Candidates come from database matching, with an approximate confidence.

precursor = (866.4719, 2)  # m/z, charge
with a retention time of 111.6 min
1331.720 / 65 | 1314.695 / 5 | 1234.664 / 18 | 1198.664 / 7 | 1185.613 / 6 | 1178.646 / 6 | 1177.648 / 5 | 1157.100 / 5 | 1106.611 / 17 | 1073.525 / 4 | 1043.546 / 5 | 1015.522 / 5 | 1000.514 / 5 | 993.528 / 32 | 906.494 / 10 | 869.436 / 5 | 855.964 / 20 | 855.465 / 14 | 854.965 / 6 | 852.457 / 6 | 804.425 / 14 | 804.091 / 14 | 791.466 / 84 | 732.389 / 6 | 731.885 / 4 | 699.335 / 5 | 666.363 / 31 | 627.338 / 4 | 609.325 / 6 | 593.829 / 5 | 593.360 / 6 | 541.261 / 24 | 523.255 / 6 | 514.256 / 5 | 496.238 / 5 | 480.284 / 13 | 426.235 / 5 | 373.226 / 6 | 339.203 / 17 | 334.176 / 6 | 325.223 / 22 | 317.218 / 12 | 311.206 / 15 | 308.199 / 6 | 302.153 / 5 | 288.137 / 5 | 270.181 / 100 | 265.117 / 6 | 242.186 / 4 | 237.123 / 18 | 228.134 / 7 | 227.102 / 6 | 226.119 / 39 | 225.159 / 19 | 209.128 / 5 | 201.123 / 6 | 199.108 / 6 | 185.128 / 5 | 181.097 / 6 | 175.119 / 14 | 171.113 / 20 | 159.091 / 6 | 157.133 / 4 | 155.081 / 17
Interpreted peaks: 317.218 is y3; 480.284 is y4; 593.360 is y5; 791.466 is y7; 906.494 is y8; 993.528 is y9; 1106.611 is y10; 1177.648 is y11; 1234.664 is y12; 1331.720 is y13; 666.363 is y13++; 731.885 is y14++; 171.113 is b2; 270.181 is b3; 609.325 is y12-NH3++; 1314.695 is y13-NH3; 242.186 is a3; 155.081 is internal PG; 157.133 is internal AL-CO; 181.097 is internal PT-H2O; 185.128 is internal AL; 199.108 is internal PT; 201.123 is internal LS; 226.119 is internal PGA; 288.137 is internal GVM; 334.176 is internal LYG; 339.203 is internal PGAL; 426.235 is internal PGALS; 541.261 is internal PGALSD; 732.389 is y14++ 13C; 1178.646 is y11 13C
Hits:
1) LGVMPGALSDPTLYGIK (0.99)
Theoretical neutral mass: 1730.9277 Da; Precursor error: +0.9 ppm; Share of listed intensity explained: 68%; Backbone bonds with an ion: 12 of 16; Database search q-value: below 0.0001; Source protein: Ornithine cyclodeaminase/mu-crystallin family protein (SPO3832, Q5LLT9); Location: 50-66; Precursor neutral mass: 1730.929 Da; Residues whose order the peaks leave open: L1-G2, P11-T12, G15-K17

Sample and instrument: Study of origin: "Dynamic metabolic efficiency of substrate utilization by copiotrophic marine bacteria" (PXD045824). Species listed for the study: Alteromonas macleodii and Ruegeria pomeroyi DSS-3. Proteolysis was carried out with trypsin. The mass spectrometer was Orbitrap Fusion.